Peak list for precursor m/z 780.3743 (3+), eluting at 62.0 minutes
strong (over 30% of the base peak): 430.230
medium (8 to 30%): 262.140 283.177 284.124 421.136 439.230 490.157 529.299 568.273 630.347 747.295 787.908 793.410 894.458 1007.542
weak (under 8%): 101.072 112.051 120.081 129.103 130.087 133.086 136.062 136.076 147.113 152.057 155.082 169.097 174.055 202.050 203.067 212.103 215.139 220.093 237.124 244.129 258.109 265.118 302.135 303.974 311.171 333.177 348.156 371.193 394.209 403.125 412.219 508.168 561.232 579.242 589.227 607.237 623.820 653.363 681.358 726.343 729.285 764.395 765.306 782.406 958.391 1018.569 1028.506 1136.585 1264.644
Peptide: SDW(+31.99)SVGTPGGVQEITYTVPADK
ID confidence: 90%
Mods: dioxidation on W3
Precursor error: +2.0 ppm
Intensity explained: 81%
Measured neutral mass: 2338.101 Da
Peak labels: immonium Q = 101.072; y1-H2O = 129.103; y1-NH3 = 130.087; immonium Y = 136.076; y1 = 147.113; internal-PG = 155.082; internal-PA = 169.097; b2 = 203.067; internal-PGG = 212.103; internal-IT = 215.139; internal-TY-CO = 237.124; y2-H2O = 244.129; internal-QE = 258.109; y2 = 262.140; internal-TY = 265.118; internal-PAD = 284.124; internal-PGGV = 311.171; y3 = 333.177; internal-QEI = 371.193; b3-H2O = 403.125; y4-H2O = 412.219; b3 = 421.136; y4 = 430.230; internal-PGGVQ = 439.230; b4-H2O = 490.157; b4 = 508.168; y5 = 529.299; internal-PGGVQE = 568.273; a5 = 579.242; b5-H2O = 589.227; b5 = 607.237; y11-H2O 2+ = 623.820; y6 = 630.347; b7-H2O = 747.295; b7 = 765.306; y15 2+ = 787.908; y7 = 793.410; y8 = 894.458; b10-H2O = 958.391; y9 = 1007.542; y10 = 1136.585; y11 = 1264.644

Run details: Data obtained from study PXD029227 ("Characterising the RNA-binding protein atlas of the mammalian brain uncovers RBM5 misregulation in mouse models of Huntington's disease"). Sample source (organism): Mus musculus. Sample details: material: brain hemisphere dissociated cells; genotype: wild type (R6/2 littermate); treatment: UV cross-linked (254 nm); extract: oligo(dT) pull-down of RNA-bound peptides; method: Q Exactive HF, C18 nanoLC, DDA. enzyme=trypsin. Fragmented using HCD.